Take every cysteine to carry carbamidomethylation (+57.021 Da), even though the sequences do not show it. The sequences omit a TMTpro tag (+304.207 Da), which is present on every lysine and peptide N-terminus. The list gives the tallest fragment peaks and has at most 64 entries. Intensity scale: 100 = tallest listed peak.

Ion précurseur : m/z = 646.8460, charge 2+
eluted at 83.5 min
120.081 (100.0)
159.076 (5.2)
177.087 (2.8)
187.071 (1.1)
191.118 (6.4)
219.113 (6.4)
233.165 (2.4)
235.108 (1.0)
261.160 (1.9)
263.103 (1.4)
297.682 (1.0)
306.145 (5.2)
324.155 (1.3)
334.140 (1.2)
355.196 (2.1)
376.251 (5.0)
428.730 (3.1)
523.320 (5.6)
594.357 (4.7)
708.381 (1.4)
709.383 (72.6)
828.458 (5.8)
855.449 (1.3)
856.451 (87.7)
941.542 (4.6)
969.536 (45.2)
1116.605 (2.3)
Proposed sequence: AFADFLFAS, 0.99
Molecular formula: C57[13C]7H90N10[15N]2O16
Error: +0.1 ppm
Intensity explained: 98%
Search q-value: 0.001
Protein match: Dolichyl-diphosphooligosaccharide--protein glycosyltransferase subunit DAD1 (Dad1, P61804)
Protein positions: 93-101
Measured neutral mass: 1291.677 Da
Termini: one end was not made by the enzyme
Peaks accounted for:
120.081 (100.0) "imm(F)"
159.076 (5.2) "y2-H2O"
177.087 (2.8) "y2"
187.071 (1.1) "int. AD"
191.118 (6.4) "int. FA-CO"
219.113 (6.4) "int. FA"
233.165 (2.4) "int. FL-CO"
235.108 (1.0) "int. DF-CO"
261.160 (1.9) "int. FL"
263.103 (1.4) "int. DF"
297.682 (1.0) "unassigned"
306.145 (5.2) "y3-H2O"
324.155 (1.3) "y3"
334.140 (1.2) "int. FAD"
355.196 (2.1) "unassigned"
376.251 (5.0) "b1"
428.730 (3.1) "unassigned"
523.320 (5.6) "b2"
594.357 (4.7) "b3"
708.381 (1.4) "unassigned"
709.383 (72.6) "b4"
828.458 (5.8) "a5"
855.449 (1.3) "unassigned"
856.451 (87.7) "b5"
941.542 (4.6) "a6"
969.536 (45.2) "b6"
1116.605 (2.3) "b7"

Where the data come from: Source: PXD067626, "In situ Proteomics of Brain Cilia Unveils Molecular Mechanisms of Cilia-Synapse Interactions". The sample is from Mus musculus. Sample details: extract: streptavidin-enriched biotinylated proteins; fraction: fraction 9. Protease for the digest: trypsin. Precursor fragmentation: HCD.